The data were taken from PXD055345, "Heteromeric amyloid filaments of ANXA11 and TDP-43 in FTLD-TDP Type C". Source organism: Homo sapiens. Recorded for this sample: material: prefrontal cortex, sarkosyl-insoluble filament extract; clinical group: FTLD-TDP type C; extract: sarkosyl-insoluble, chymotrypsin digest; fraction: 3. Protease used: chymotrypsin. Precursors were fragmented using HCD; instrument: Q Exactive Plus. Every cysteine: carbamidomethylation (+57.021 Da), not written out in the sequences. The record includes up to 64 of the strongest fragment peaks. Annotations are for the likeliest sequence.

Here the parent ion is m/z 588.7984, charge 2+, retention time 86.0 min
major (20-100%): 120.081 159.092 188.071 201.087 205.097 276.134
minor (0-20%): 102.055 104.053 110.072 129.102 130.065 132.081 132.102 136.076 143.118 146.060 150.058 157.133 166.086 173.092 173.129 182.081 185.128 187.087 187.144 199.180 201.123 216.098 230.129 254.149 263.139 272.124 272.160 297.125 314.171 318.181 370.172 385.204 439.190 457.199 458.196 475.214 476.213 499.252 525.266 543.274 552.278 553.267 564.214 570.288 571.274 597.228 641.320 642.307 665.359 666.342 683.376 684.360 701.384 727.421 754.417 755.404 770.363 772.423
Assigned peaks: [(205.097, "y1 +W"), (276.134, "y2 +A"), (476.213, "y4 +AE"), (201.123, "b2 +LS"), (701.384, "b7"), (772.423, "b8 +A"), (187.087, "y1-18"), (499.252, "b5-18"), (570.288, "b6-18"), (571.274, "b6-17"), (683.376, "b7-18"), (684.360, "b7-17"), (754.417, "b8-18"), (173.129, "a2"), (272.124, "int(AEA)"), (314.171, "int(IAE)"), (102.055, "imm E"), (159.092, "imm W")]
Possible identities:
* LSNTTAIAEAW (very strong, 99%)
PTMs: none; Elemental formula: C52H81N13O18; Monoisotopic mass: 1175.5823 Da; Intensity explained: 41%; Backbone bonds with an ion: 5 of 10; Neutral mass: 1175.582 Da; Peptide ends: one end was not made by the enzyme; Residues whose order the peaks leave open: L1-S2, N3-I7